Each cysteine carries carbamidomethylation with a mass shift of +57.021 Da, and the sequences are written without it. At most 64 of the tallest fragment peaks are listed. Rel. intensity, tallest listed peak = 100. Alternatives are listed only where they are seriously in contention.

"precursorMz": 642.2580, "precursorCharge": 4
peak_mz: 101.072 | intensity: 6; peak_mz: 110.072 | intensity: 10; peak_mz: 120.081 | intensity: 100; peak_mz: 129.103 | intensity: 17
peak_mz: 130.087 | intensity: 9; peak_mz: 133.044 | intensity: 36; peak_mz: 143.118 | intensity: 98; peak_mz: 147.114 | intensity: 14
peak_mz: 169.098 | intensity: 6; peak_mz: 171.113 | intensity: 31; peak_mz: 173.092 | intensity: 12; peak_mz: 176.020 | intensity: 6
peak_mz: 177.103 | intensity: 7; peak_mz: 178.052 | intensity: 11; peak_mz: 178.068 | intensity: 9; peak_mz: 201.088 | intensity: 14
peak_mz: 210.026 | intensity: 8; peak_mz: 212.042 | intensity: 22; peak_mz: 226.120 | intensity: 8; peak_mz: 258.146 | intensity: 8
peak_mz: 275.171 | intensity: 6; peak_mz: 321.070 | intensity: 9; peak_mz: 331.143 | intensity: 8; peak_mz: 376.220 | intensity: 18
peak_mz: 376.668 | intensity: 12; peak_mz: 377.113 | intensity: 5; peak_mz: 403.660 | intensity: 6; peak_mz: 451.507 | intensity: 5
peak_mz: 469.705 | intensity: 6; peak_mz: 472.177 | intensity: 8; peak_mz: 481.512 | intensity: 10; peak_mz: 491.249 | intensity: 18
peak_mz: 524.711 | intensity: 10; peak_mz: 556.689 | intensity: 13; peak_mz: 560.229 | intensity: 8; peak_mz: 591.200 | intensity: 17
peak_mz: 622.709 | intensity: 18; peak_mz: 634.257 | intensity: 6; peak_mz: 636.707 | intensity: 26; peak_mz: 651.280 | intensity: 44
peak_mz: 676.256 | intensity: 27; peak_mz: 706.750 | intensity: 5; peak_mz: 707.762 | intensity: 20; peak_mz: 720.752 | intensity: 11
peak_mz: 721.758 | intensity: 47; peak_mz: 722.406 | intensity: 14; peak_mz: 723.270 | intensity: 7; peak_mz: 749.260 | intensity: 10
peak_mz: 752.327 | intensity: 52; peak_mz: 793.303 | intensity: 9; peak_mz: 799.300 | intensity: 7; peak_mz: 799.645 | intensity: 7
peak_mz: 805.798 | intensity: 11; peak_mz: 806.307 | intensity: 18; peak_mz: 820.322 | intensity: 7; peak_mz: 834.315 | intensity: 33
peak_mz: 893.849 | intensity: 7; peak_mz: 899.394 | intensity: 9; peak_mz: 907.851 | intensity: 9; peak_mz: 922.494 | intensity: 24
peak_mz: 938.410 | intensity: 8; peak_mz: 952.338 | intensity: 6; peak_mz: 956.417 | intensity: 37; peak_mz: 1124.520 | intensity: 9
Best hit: AVCCEDHIHCCPAGFTCDTQK
Conf.: very strong, 99%
Mods: only the fixed ones
Formula: C102H156N32O36S5
Monoisotopic mass: 2564.9964 Da
Precursor error: +2.5 ppm
Bond coverage: 11 of 20
From protein: Progranulin (GRN, P28799)
Location: 312-332
Taxon: Homo sapiens
Observed mass: 2565.003 Da
Residues the ladder does not order: A1-V2, C4-C11, P12-A13
Annotation:
peak_mz: 101.072 | intensity: 6 | annotation: imm. Q; peak_mz: 110.072 | intensity: 10 | annotation: imm. H; peak_mz: 120.081 | intensity: 100 | annotation: imm. F; peak_mz: 129.103 | intensity: 17 | annotation: y1-18
peak_mz: 130.087 | intensity: 9 | annotation: y1-17; peak_mz: 133.044 | intensity: 36 | annotation: imm. C(cam); peak_mz: 143.118 | intensity: 98 | annotation: a2; peak_mz: 147.114 | intensity: 14 | annotation: y1
peak_mz: 169.098 | intensity: 6 | annotation: internal PA; peak_mz: 171.113 | intensity: 31 | annotation: b2; peak_mz: 173.092 | intensity: 12 | annotation: ?; peak_mz: 176.020 | intensity: 6 | annotation: ?
peak_mz: 177.103 | intensity: 7 | annotation: ?; peak_mz: 178.052 | intensity: 11 | annotation: ?; peak_mz: 178.068 | intensity: 9 | annotation: ?; peak_mz: 201.088 | intensity: 14 | annotation: ?
peak_mz: 210.026 | intensity: 8 | annotation: ?; peak_mz: 212.042 | intensity: 22 | annotation: ?; peak_mz: 226.120 | intensity: 8 | annotation: internal PAG; peak_mz: 258.146 | intensity: 8 | annotation: y2-17
peak_mz: 275.171 | intensity: 6 | annotation: y2; peak_mz: 321.070 | intensity: 9 | annotation: internal CC; peak_mz: 331.143 | intensity: 8 | annotation: b3; peak_mz: 376.220 | intensity: 18 | annotation: y3
peak_mz: 376.668 | intensity: 12 | annotation: y6^2; peak_mz: 377.113 | intensity: 5 | annotation: internal TCD; peak_mz: 403.660 | intensity: 6 | annotation: ?; peak_mz: 451.507 | intensity: 5 | annotation: ?
peak_mz: 469.705 | intensity: 6 | annotation: y8-18^2; peak_mz: 472.177 | intensity: 8 | annotation: ?; peak_mz: 481.512 | intensity: 10 | annotation: b11^3; peak_mz: 491.249 | intensity: 18 | annotation: y4
peak_mz: 524.711 | intensity: 10 | annotation: ?; peak_mz: 556.689 | intensity: 13 | annotation: ?; peak_mz: 560.229 | intensity: 8 | annotation: ?; peak_mz: 591.200 | intensity: 17 | annotation: ?
peak_mz: 622.709 | intensity: 18 | annotation: ?; peak_mz: 634.257 | intensity: 6 | annotation: y5-17; peak_mz: 636.707 | intensity: 26 | annotation: ?; peak_mz: 651.280 | intensity: 44 | annotation: y5
peak_mz: 676.256 | intensity: 27 | annotation: ?; peak_mz: 706.750 | intensity: 5 | annotation: ?; peak_mz: 707.762 | intensity: 20 | annotation: ?; peak_mz: 720.752 | intensity: 11 | annotation: ?
peak_mz: 721.758 | intensity: 47 | annotation: b11^2; peak_mz: 722.406 | intensity: 14 | annotation: ?; peak_mz: 723.270 | intensity: 7 | annotation: ?; peak_mz: 749.260 | intensity: 10 | annotation: ?
peak_mz: 752.327 | intensity: 52 | annotation: y6; peak_mz: 793.303 | intensity: 9 | annotation: ?; peak_mz: 799.300 | intensity: 7 | annotation: y19^3; peak_mz: 799.645 | intensity: 7 | annotation: ?
peak_mz: 805.798 | intensity: 11 | annotation: b13^2; peak_mz: 806.307 | intensity: 18 | annotation: b13^2+i; peak_mz: 820.322 | intensity: 7 | annotation: ?; peak_mz: 834.315 | intensity: 33 | annotation: b14^2
peak_mz: 893.849 | intensity: 7 | annotation: ?; peak_mz: 899.394 | intensity: 9 | annotation: y7; peak_mz: 907.851 | intensity: 9 | annotation: b15^2; peak_mz: 922.494 | intensity: 24 | annotation: ?
peak_mz: 938.410 | intensity: 8 | annotation: y8-18; peak_mz: 952.338 | intensity: 6 | annotation: ?; peak_mz: 956.417 | intensity: 37 | annotation: y8; peak_mz: 1124.520 | intensity: 9 | annotation: y10

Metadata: Sample species: Homo sapiens. Adenoviral p130Cas WT/15F overexpression in HUVECs, anti-p130Cas or IgG immunoprecipitation, on-bead trypsin elution, C18 StageTip; nanoLC (40 min C18 gradient) Q Exactive positive DDA top12, MaxQuant label-free quantification. Sample details: strain: HUVEC; material: endothelial cell lysate immunoprecipitate; treatment: VEGF; time: 10 min; extract: control IP (mouse IgG); method: nanoLC-MS/MS Q Exactive, label-free DDA. Fragment ions were generated by HCD.